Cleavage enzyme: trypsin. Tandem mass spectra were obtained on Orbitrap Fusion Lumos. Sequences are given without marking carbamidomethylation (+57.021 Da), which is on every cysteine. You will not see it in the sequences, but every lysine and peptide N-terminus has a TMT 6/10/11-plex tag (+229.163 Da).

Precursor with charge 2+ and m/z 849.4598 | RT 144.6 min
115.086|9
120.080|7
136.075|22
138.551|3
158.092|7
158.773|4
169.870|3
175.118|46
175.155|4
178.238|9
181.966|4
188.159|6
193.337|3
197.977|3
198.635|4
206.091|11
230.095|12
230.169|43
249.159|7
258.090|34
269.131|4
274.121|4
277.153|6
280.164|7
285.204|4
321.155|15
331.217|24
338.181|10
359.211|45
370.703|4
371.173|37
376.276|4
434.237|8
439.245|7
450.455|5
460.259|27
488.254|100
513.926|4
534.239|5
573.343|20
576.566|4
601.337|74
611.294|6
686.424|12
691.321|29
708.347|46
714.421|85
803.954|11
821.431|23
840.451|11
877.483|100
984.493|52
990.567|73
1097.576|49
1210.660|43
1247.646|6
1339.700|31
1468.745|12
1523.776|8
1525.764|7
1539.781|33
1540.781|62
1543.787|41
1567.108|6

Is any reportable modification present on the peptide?
No modifications to list.

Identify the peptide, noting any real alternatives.
EEIIYLPCIYR
Estimated confidence: high

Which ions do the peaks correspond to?
| m/z | ion |
|---|---|
| 136.075 | immonium Y |
| 158.092 | y1-NH3 |
| 175.118 | y1 |
| 230.095 | int. PC-CO |
| 230.169 | tag ion |
| 249.159 | int. IY-CO |
| 258.090 | int. PC |
| 274.121 | int. CI |
| 277.153 | int. IY |
| 321.155 | y2-NH3 |
| 331.217 | a1 |
| 338.181 | y2 |
| 359.211 | b1 |
| 371.173 | int. LPC |
| 434.237 | y3-NH3 |
| 460.259 | a2 |
| 488.254 | b2 |
| 534.239 | int. YLPC |
| 573.343 | a3 |
| 601.337 | b3 |
| 611.294 | y4 |
| 686.424 | a4 |
| 691.321 | y5-NH3 |
| 708.347 | y5 |
| 714.421 | b4 |
| 821.431 | y6 |
| 840.451 | p-H2O++ |
| 877.483 | b5 |
| 984.493 | y7 |
| 990.567 | b6 |
| 1097.576 | y8 |
| 1210.660 | y9 |
| 1247.646 | b8 |
| 1339.700 | y10 |